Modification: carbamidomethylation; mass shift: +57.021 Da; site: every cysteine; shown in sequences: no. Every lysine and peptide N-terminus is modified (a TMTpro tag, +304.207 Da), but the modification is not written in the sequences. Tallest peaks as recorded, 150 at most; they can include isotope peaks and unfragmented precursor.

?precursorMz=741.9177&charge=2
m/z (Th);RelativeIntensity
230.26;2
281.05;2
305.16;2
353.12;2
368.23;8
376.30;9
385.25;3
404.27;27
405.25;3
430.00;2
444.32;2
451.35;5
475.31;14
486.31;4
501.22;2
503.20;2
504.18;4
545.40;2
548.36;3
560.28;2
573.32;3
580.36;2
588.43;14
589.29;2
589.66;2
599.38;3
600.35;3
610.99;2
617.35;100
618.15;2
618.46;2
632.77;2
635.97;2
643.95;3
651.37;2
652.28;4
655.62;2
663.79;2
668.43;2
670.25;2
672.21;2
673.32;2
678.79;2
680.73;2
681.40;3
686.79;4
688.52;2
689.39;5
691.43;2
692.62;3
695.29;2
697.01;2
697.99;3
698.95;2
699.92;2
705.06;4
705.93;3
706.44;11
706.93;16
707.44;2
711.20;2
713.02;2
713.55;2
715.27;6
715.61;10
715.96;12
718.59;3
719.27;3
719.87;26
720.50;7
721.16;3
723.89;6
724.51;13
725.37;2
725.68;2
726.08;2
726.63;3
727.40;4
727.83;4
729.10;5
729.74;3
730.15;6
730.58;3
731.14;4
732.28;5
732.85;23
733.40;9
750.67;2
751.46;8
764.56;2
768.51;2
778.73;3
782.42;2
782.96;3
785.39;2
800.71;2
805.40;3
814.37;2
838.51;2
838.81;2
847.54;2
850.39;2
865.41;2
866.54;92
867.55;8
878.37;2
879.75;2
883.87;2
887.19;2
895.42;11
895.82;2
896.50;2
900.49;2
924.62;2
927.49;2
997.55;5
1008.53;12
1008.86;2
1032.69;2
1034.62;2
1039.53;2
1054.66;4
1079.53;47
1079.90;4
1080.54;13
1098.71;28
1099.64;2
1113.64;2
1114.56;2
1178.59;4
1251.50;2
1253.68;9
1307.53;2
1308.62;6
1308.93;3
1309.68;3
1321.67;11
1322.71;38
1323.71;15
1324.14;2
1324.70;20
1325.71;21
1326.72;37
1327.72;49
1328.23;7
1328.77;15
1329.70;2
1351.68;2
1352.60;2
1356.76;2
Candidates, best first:
#1 VALYDMTPLR, confident
Mods: only the fixed ones
Calculated monoisotopic mass: 1481.8237 Da
Error: -1.9 ppm
Cleavages seen: 7 of 9
Protein: Dimethylglycine oxidase (KY5_1140, A0A291Q3R3)
Location: 499-508
Peak identities: 385.25 y3, 486.31 y4, 617.35 y5, 895.42 y7, 1008.53 y8, 1079.53 y9, 404.27 b1, 475.31 b2, 588.43 b3, 751.46 b4, 866.54 b5, 997.55 b6, 1098.71 b7, 368.23 y3-NH3, 599.38 y5-H2O, 376.30 a1, 732.85 parent-H2O²⁺, 405.25 b1 isotope, 589.29 b3 isotope, 867.55 b5 isotope, 1099.64 b7 isotope

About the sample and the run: Species: Streptomyces formicae. Digestion enzyme: trypsin. Acquisition details: instrument Orbitrap Eclipse, fragmentation CID. The fragment scans are low resolution (about ±0.5 m/z).